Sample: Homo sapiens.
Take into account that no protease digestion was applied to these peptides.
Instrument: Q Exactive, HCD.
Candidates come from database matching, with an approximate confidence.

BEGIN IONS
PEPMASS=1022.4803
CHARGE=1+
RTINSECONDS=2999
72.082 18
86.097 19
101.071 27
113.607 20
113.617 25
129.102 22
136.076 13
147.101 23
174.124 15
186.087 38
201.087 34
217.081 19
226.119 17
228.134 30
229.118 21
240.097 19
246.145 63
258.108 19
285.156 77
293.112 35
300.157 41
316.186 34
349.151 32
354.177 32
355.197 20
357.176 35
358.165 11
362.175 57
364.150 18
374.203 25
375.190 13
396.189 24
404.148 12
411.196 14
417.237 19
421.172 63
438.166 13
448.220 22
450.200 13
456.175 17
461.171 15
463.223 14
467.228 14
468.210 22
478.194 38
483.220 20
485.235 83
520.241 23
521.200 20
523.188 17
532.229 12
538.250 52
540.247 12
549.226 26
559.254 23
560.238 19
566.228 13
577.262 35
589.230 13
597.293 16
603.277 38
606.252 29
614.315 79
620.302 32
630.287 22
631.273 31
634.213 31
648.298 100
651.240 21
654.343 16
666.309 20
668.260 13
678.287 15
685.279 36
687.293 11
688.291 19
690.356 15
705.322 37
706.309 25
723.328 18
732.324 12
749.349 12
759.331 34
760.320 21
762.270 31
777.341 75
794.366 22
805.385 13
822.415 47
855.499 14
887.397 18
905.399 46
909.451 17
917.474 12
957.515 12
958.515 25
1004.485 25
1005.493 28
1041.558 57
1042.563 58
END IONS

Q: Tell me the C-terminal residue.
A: It is valine (V).

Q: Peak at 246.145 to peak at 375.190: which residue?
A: That is a gap of 129.045, so it matches glutamate (E) (residue mass 129.043).

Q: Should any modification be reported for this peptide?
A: Negative.

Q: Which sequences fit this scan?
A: AEVGQYEQV
ID confidence: 99%

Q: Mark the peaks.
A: [(246.145, "y2"), (375.190, "y3"), (538.250, "y4"), (666.309, "y5"), (723.328, "y6"), (201.087, "b2"), (300.157, "b3"), (357.176, "b4"), (485.235, "b5"), (648.298, "b6"), (777.341, "b7"), (905.399, "b8"), (228.134, "y2-H2O"), (520.241, "y4-H2O"), (705.322, "y6-H2O"), (706.309, "y6-NH3"), (467.228, "b5-H2O"), (468.210, "b5-NH3"), (630.287, "b6-H2O"), (631.273, "b6-NH3"), (759.331, "b7-H2O"), (760.320, "b7-NH3"), (887.397, "b8-H2O"), (620.302, "a6"), (749.349, "a7"), (285.156, "VGQ internal"), (349.151, "GQY internal"), (421.172, "QYE internal"), (448.220, "VGQY internal"), (478.194, "GQYE internal"), (549.226, "QYEQ internal"), (72.082, "V immonium"), (101.071, "Q immonium"), (136.076, "Y immonium")]